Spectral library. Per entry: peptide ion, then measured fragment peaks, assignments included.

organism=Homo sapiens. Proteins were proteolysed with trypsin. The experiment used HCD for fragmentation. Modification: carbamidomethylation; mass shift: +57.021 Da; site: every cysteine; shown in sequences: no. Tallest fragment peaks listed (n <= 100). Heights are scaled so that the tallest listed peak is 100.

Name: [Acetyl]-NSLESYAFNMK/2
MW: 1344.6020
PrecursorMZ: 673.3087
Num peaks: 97
110.072 4
120.081 9 immonium F
128.035 2
129.103 14 y1-H2O
130.066 1
130.087 5 y1-NH3
136.076 10 immonium Y
145.061 22
145.072 1
146.046 7
147.113 8 y1
157.062 8 b1
157.134 4
159.092 2
170.093 1
173.057 17
173.071 1
175.120 5
185.129 2
187.145 1
198.089 2
199.073 4
201.125 2 int. SL
215.140 5 int. LE-CO
216.099 72 a2
223.109 2 int. SY-CO
226.156 1
227.068 1 b2-NH3
229.120 1
234.146 4
242.152 6
243.115 1
243.134 8 int. LE
244.094 100 b2
246.094 1
251.103 1 int. SY
258.114 1
262.120 4 int. FN
277.117 1
278.155 6 y2
283.178 1
287.144 5
304.172 1
312.156 7 int. SLE-H2O
314.172 2
322.141 4 int. SYA
329.185 1 a3
330.168 1 int. SLE
333.157 2 int. AFN
340.153 5 b3-NH3
347.233 1
357.178 21 b3
362.137 2
375.172 8 y3-NH3
392.198 23 y3
396.264 1
411.189 1
433.172 5
451.189 5
464.198 1 int. AFNM
469.202 2
481.266 1
486.223 4 b4
512.511 1
520.785 2
522.244 5 y4-NH3
538.224 2
539.268 19 y4
548.272 1
555.243 2 b5-H2O
580.246 2
585.844 2
586.337 1
593.275 2 y5-NH3
610.306 23 y5
623.327 1
629.402 4
643.841 7
664.358 2
684.867 2
694.359 2
714.300 2
743.445 6
751.163 1
773.366 16 y6
842.394 1 y7-H2O
860.400 45 y7
929.529 7
932.508 4
949.544 1
971.427 9 y8-H2O
989.443 53 y8
991.430 1
1041.562 1
1057.578 2
1058.569 2
1102.529 36 y9
Probability correct: 0.99

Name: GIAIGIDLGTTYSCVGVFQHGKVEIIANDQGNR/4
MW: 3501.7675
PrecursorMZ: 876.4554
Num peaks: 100
115.087 16
120.081 17 immonium F
129.103 16
136.077 29 immonium Y
143.082 50
143.119 19 a2
155.082 6
157.134 32
169.098 22
171.114 16 b2
175.120 6 y1
201.125 24
203.122 5
214.120 100
226.120 8
229.120 17
242.115 5
242.151 9 b3
271.141 18
274.119 4
282.184 8
286.141 41 int. GID
299.209 43
313.189 6
325.190 4
327.204 18
339.205 6
356.231 6
384.225 42
387.192 4 int. DLGT
399.227 21 int. IGID
452.289 6
456.246 4
469.318 7
470.264 5
474.244 42 y4
497.306 5
557.295 5
558.310 4
589.265 5 y5
612.340 10
633.287 5
640.338 4
703.311 30 y6
703.717 5
707.387 4 y13^2+
742.356 8
744.868 7
767.402 6 y14-NH3^2+
769.393 4
774.349 54 y7
775.907 18 y14^2+
776.396 8
821.394 5
824.396 6
831.407 7 y15-NH3^2+
840.421 7
845.402 5
865.323 5
873.488 6
887.442 36 y8
902.114 6
904.973 6 y16-NH3^2+
913.481 28 y16^2+
913.966 27
915.482 9
926.467 20
958.478 6
963.501 9
964.493 17
965.513 6
991.513 79 y18^2+
1000.511 29 y9
1001.495 7
1002.502 9
1003.172 15
1041.049 27 y19^2+
1053.200 7 b30^3+
1053.530 21 b30^3+ iso1
1054.196 11
1059.207 22
1109.567 7
1116.574 8
1125.577 8
1126.083 20
1129.572 23 y10
1134.577 27
1170.091 9
1178.110 58
1206.138 7
1228.637 22 y11
1259.638 41
1310.148 22
1310.666 33
1311.645 15
1360.681 7
1361.206 15
1380.665 7
1389.198 26
1413.757 9 y13
Probability correct: 0.99